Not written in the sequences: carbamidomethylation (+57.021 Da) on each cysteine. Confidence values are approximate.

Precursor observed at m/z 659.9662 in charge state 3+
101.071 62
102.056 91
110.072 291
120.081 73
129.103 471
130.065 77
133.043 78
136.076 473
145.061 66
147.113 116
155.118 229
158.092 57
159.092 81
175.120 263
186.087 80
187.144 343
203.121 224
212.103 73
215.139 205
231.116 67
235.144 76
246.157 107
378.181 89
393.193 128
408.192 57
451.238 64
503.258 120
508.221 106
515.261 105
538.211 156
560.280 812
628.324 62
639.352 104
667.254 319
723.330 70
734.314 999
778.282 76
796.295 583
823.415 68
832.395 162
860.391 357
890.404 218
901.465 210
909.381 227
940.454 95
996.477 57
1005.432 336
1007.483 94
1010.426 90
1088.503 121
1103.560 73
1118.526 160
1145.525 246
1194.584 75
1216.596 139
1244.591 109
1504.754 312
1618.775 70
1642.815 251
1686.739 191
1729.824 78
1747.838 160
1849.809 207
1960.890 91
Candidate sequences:
1. KYDTNTHIDGVPEDMSR [0.90]
PTMs: none; Elemental formula: C82H128N24O31S; Precursor mass error: -6.6 ppm; Explained intensity: 41%; Backbone bonds with an ion: 11 of 16; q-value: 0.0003; Source protein: DM10 domain-containing protein (Tb11.47.0006, Q387A9); Species: Trypanosoma brucei; Precursor neutral mass: 1976.877 Da
Assignments: 734.314 y6; 136.076 imm(Y); 860.391 b7; 1005.432 y9; 110.072 imm(H); 175.120 y1; 1145.525 b10; 890.404 y8; 1849.809 y16; 1686.739 y15; 832.395 a7; 1118.526 y10; 1216.596 a11; 393.193 y3; 1088.503 b9; 1244.591 b11; 508.221 y4; 102.056 imm(E); 723.330 b6; 408.192 y7-H2O++; 158.092 y1-NH3

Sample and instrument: Sampled organism(s): Trypanosoma brucei. The sample: material: cells; time: bloodstream form. Peptides were generated by digestion with trypsin. Measured on Q Exactive. Note that fragments of known charge are reported as if singly charged.